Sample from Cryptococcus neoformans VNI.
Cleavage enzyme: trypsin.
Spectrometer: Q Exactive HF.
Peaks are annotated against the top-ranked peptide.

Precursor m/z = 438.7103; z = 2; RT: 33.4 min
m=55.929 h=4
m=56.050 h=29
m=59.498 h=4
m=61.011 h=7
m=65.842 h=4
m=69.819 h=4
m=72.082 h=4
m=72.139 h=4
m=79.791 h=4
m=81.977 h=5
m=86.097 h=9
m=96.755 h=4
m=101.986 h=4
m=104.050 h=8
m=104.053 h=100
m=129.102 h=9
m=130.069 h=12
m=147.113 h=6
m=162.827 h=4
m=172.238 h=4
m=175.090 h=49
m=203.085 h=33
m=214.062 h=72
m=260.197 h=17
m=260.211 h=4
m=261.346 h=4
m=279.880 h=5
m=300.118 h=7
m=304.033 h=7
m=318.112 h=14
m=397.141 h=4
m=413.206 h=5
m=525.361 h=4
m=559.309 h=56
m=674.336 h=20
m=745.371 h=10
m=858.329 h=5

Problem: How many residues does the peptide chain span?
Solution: 8 residues.

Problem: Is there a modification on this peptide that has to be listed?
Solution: The answer is no.

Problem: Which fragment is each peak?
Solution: 147.113: y1 +K, 260.197: y2 +L, 559.309: y5 +PSD, 674.336: y6 +D, 745.371: y7 +A, 203.085: b2 +MA, 318.112: b3 +D, 129.102: y1-H2O, 175.090: a2, 300.118: int DPS, 413.206: int PSDL, 86.097: imm(L/I), 104.053: imm(M)

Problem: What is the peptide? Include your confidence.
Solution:
1. MADPSDLK, probability 0.99

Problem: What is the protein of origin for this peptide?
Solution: D-arabinitol 2-dehydrogenase (CNAG_02925, J9VH84), residues 319 to 326.